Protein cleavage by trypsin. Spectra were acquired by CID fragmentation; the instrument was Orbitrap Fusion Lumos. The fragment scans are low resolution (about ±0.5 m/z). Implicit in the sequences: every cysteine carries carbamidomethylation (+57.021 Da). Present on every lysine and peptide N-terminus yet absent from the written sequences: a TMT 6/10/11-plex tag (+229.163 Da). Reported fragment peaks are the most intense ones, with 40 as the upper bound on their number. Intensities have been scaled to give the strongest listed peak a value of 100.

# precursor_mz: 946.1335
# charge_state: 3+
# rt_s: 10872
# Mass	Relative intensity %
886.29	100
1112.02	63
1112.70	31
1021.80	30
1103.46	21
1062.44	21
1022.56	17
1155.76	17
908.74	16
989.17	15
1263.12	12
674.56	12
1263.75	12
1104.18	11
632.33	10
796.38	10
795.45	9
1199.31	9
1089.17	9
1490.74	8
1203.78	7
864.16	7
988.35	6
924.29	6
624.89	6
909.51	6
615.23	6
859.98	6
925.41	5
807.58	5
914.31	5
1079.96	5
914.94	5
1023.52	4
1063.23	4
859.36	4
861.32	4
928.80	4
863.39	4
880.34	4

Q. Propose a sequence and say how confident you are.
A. MATVYPEPQNKEEFVSSQMY
Assignment confidence: secure, 99%

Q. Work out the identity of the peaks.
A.
1112.02,b15^2+
1021.80,y15^2+
1062.44,b14^2+
908.74,y13^2+
1263.12,b18^2+
632.33,b4
796.38,y11^2+
795.45,b5
924.29,b12^2+
615.23,y5
861.32,y7